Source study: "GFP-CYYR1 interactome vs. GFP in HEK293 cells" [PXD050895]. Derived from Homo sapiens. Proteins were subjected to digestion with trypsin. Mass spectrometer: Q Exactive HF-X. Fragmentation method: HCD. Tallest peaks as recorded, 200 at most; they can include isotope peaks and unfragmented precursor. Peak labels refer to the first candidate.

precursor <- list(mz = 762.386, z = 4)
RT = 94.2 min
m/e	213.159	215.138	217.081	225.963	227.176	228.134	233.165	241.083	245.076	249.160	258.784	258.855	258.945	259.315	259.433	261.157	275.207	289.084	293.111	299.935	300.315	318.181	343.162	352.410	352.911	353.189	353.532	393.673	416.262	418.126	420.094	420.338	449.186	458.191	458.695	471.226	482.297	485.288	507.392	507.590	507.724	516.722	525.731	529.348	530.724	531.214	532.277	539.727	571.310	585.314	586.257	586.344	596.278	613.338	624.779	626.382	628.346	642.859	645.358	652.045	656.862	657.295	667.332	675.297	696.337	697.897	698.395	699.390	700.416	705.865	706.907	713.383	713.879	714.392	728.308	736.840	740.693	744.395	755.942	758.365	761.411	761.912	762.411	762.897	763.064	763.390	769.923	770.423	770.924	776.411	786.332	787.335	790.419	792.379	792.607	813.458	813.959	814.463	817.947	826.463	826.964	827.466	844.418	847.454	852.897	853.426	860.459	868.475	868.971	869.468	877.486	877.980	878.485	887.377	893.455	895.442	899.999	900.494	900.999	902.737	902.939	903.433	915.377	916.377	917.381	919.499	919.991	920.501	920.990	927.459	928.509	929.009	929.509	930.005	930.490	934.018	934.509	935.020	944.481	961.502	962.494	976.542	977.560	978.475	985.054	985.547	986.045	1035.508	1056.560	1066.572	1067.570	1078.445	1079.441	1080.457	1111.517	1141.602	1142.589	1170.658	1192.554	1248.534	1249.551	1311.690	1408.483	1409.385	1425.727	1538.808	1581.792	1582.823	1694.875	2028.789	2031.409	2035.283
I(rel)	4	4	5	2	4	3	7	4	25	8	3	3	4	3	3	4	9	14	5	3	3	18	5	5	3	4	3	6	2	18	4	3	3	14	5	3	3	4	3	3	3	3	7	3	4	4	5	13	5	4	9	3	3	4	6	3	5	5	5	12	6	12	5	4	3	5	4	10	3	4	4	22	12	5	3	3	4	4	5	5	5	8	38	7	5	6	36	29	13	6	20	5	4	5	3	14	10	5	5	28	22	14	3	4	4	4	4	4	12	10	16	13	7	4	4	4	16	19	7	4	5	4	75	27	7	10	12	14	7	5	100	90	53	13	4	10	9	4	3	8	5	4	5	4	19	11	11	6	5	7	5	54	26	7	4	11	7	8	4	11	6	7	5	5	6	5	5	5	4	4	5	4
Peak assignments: internal ED-CO (217.08), internal IL (227.18), internal LN (228.13), internal FI-CO (233.17), internal ED (245.08), internal FI (261.16), y2 (275.21), internal EY (293.11), internal LGF (318.18), b7++ (393.67), b8-H2O++ (449.19), b8++ (458.19), b8++ M+1 (458.70), b4 (471.23), b9-H2O++ (530.72), b9-NH3++ (531.21), b9++ (539.73), y9++ (571.31), b5 (586.26), b10++ (596.28), b11++ (624.78), b6 (657.30), y12++ (713.38), y12++ M+1 (713.88), y13++ (769.92), y13++ M+1 (770.42), y13++ M+2 (770.92), b7 (786.33), b7 M+1 (787.34), y14-NH3++ (817.95), y14++ (826.46), y14++ M+1 (826.96), y14++ M+2 (827.47), y15++ (900.00), y15++ M+1 (900.49), y15++ M+2 (901.00), b8 (915.38), b8 M+1 (916.38), b8 M+2 (917.38), y16-H2O++ (919.50), y16-NH3++ (919.99), y16-NH3++ M+1 (920.50), y16++ (928.51), y16++ M+1 (929.01), y16++ M+2 (929.51), y16++ M+3 (930.01), b17-H2O++ (944.48), y17-NH3++ (976.54), y17++ (985.05), y17++ M+1 (985.55), y17++ M+2 (986.05), y18++ (1066.57), b9 (1078.45), b9 M+1 (1079.44), y9 (1141.60), b11 (1248.53), y11 (1311.69), y12 (1425.73), y13 (1538.81)
Proposed sequence: GRQEDAEEYLGFILNGLHEEMLNLKK (almost certain)
Mods: none
Molecular formula: C134H212N36O43S
Calculated mass: 3045.5230 Da
Intensity explained: 61%
Bond coverage: 14 of 25
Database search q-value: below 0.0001
Taxon: Homo sapiens